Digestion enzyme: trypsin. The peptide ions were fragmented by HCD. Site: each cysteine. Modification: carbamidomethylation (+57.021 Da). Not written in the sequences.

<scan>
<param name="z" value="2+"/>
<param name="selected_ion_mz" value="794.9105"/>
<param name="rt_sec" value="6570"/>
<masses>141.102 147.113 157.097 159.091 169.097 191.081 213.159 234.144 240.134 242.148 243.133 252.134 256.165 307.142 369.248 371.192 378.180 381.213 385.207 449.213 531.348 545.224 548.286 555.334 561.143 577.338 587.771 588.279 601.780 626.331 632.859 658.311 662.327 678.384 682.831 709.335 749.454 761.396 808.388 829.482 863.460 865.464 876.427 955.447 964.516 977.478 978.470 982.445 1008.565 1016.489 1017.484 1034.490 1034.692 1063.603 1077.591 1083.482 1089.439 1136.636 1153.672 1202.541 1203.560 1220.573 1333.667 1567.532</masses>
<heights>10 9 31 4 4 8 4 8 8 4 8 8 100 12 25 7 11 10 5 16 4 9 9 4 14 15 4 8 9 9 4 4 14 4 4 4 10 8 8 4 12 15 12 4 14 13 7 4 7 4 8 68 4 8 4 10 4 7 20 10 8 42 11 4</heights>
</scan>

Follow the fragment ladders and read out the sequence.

Precursor neutral mass is 1587.806 Da (m/z 794.9105, charge state 2+).

y ladder as read from the C-terminus, with water plus a proton (19.018) as the base:
y1 147.113: +128.095 = K
y2 307.142: +160.029 = C(+57.02)
y3 378.180: +71.038 = A
y4 449.213: +71.033 = A
y5 548.286: +99.073 = V
y6 662.327: +114.041 = N
y7 761.396: +99.069 = V
y8 876.427: +115.031 = D
y9 977.478: +101.051 = T
y10 1034.490: +57.012 = G
y11 1220.573: +186.083 = W
y12 1333.667: +113.094 = L/I
Taking the last y ion from MH+ leaves 255.15 = an unread stretch

Reading the b ions from the N-terminus, with a proton (1.007) as the start:
b? 157.097: +156.090 = possibly R, or G + V
b? 256.165: +99.068 = V
b? 369.248: +113.083 = L/I
b? 555.334: +186.086 = W

Together the steps give {156.090}VLWGTDVNVAACK, with each open stretch written as its mass. L is written for L/I.

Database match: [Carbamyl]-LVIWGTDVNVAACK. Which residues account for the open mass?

156.090 Da is [Carbamyl]-L, whose residues add up to 156.090.
Calculated mass 1587.808 Da; observed 1587.806 Da.

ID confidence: 99%
Fragment assignments: 256.165 = b2, 1034.490 = y10, 1220.573 = y11, 157.097 = b1, 369.248 = b3, 449.213 = y4, 662.327 = y6, 977.478 = y9, 307.142 = y2, 876.427 = y8, 1333.667 = y12, 378.180 = y3, 147.113 = y1, 548.286 = y5, 601.780 = y11-H2O(2+), 761.396 = y7, 1203.560 = y11-NH3, 242.148 = internal VAA, 159.091 = W immonium, 555.334 = b4, 213.159 = internal VI, 1016.489 = y10-H2O